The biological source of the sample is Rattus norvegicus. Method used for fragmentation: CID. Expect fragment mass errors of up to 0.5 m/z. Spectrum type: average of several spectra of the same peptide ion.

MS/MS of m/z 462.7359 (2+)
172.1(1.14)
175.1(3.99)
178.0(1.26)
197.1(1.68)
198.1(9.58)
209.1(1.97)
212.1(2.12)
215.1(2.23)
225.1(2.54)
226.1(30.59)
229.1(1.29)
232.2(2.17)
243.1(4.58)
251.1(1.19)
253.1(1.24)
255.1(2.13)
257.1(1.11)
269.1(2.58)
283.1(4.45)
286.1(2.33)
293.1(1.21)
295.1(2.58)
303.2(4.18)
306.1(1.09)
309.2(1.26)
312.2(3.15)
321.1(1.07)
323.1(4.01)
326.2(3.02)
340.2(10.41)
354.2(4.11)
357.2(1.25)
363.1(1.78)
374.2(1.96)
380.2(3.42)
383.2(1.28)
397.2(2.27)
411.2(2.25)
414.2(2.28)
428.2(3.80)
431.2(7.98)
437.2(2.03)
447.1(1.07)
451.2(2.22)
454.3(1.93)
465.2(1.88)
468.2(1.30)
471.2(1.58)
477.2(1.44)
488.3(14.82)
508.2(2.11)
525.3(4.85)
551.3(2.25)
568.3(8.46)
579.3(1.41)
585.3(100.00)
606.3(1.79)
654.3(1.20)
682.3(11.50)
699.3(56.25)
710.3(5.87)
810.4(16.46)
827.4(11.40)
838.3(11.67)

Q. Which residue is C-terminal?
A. Residue: arginine (R).

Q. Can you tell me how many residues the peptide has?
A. It has 10 residues.

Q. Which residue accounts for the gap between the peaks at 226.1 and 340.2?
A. Difference 114.1, in line with asparagine (N) (residue mass 114.0).

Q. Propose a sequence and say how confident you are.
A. PQNPGGAAGR (secure, 99%)

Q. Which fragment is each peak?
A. 585.3 (y7) | 699.3 (y8) | 226.1 (b2) | 810.4 (y9-NH3) | 488.3 (y6) | 682.3 (y8-NH3) | 827.4 (y9) | 340.2 (b3) | 198.1 (a2) | 568.3 (y7-NH3) | 431.2 (y5) | 303.2 (y3) | 323.1 (b3-NH3) | 175.1 (y1) | 312.2 (a3) | 286.1 (y3-NH3) | 551.3 (b6) | 215.1 (y2-NH3) | 232.2 (y2) | 437.2 (b4)

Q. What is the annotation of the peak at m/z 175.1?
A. The ion at m/z 175.1 is y1, corresponding to the last residue (R), charge 1+.